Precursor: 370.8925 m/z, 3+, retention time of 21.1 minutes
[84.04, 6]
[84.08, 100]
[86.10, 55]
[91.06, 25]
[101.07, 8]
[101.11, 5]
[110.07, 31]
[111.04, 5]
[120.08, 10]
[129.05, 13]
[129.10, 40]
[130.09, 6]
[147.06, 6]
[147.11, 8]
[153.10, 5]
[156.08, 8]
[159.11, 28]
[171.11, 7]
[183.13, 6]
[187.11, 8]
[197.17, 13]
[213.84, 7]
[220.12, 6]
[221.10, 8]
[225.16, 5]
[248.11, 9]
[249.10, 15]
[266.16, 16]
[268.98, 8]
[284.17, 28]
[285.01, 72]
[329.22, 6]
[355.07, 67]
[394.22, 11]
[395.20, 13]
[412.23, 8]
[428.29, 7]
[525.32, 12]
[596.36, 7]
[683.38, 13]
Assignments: 147.11 = y1; 284.17 = y2; 412.23 = y3; 525.32 = y4; 596.36 = y5; 683.38 = y6; 329.22 = b3; 428.29 = b4; 129.10 = y1-H2O; 130.09 = y1-NH3; 266.16 = y2-H2O; 394.22 = y3-H2O; 395.20 = y3-NH3; 225.16 = b2-NH3; 101.11 = a1; 84.04 = imm. Q-NH3; 84.08 = imm. K-NH3; 86.10 = imm. L/I; 101.07 = imm. Q; 110.07 = imm. H
Suggested sequence: KISVSALQHK
Probability: 99%
PTMs: none; Molecular formula: C49H87N15O14; Theoretical neutral mass: 1109.6557 Da; Mass error: -0.0 ppm; Share of listed intensity explained: 54%; Cleavages seen: 7 of 9; Protein: Uncharacterized protein (DPMN_118122, A0A9D4JN80); Residues: 3529-3538; Taxon: Dreissena polymorpha; Order not shown by the fragments: K1-S3

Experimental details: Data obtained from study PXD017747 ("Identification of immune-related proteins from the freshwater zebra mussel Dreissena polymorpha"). Organism(s): Dreissena polymorpha. Enzyme: trypsin. Instrument: Q Exactive HF.